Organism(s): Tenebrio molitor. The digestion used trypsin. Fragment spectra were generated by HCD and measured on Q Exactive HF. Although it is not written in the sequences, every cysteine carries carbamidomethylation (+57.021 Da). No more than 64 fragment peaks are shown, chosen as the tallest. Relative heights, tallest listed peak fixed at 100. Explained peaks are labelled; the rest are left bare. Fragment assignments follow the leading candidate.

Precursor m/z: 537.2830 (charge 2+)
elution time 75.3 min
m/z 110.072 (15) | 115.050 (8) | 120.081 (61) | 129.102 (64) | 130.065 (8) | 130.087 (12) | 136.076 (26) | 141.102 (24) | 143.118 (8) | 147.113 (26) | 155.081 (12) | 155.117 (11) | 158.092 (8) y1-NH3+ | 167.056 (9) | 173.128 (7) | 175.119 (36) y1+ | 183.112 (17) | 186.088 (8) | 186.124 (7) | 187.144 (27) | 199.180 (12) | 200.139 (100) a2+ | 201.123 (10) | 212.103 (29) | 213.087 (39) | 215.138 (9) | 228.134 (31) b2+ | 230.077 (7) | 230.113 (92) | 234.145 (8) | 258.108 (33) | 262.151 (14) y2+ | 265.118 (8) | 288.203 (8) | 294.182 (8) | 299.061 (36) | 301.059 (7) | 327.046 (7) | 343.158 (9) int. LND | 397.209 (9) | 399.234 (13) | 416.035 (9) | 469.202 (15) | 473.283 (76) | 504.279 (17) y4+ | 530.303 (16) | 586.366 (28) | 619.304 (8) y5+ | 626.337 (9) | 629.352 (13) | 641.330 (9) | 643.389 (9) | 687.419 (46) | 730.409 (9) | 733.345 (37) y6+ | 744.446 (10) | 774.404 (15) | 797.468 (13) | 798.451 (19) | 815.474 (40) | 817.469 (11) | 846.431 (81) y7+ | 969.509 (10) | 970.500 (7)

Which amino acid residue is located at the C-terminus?
The residue is arginine (R).

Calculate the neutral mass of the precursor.
Computed: 1072.551 Da. Method: (m/z − 1.00728) × 2.

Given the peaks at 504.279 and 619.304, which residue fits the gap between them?
The distance between the peaks is 115.025, which fits the residue mass of aspartate (D), 115.027.

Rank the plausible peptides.
#1 NILNDLESR	0.99

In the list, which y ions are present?
y1, y2, y4, y5, y6 and y7.